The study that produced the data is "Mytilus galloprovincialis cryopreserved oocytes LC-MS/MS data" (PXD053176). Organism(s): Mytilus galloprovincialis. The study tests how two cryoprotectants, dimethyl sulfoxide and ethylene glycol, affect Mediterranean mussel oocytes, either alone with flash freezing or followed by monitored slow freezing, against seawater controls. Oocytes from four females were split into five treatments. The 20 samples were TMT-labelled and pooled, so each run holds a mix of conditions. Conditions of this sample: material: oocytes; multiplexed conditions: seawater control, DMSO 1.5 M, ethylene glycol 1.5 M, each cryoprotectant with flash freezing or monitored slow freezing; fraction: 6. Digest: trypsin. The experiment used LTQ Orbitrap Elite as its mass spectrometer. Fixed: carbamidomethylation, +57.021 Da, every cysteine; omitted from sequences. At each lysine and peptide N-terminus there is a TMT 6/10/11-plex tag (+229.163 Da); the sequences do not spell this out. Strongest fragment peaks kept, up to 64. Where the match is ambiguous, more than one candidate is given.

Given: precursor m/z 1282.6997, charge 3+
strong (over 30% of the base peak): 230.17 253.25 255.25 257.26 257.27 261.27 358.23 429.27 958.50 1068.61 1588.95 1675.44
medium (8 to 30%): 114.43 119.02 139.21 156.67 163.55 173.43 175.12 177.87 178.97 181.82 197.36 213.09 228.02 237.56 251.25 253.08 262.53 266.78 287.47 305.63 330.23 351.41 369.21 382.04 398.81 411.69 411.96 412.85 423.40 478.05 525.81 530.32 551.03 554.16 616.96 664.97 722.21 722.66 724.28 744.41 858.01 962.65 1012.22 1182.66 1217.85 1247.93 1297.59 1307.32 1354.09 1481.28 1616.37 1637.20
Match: QATVDVDVKYAPISAVDQASFNPALNNAVTLR 90%
Elemental formula: C165[13C]8H279N43[15N]2O53 | Theoretical neutral mass: 3845.0729 Da | Share of listed intensity explained: 25% | Backbone bonds with an ion: 8 of 31 | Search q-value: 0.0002 | Protein match: Hemicentin (MGAL_10B047027, A0A8B6FU41) | Protein positions: 2522-2553 | Protein's organism: Mytilus galloprovincialis | Measured neutral mass: 3845.077 Da | Stretches of unproven order: V4-D5, V6-D7, V8-F21, P23-L31
Fragment matches:
175.12 → y1
1068.61 → y10
1182.66 → y11
358.23 → b1
429.27 → b2
530.32 → b3
744.41 → b5
958.50 → b7
525.81 → y10-H2O^2
330.23 → a1
230.17 → cleaved tag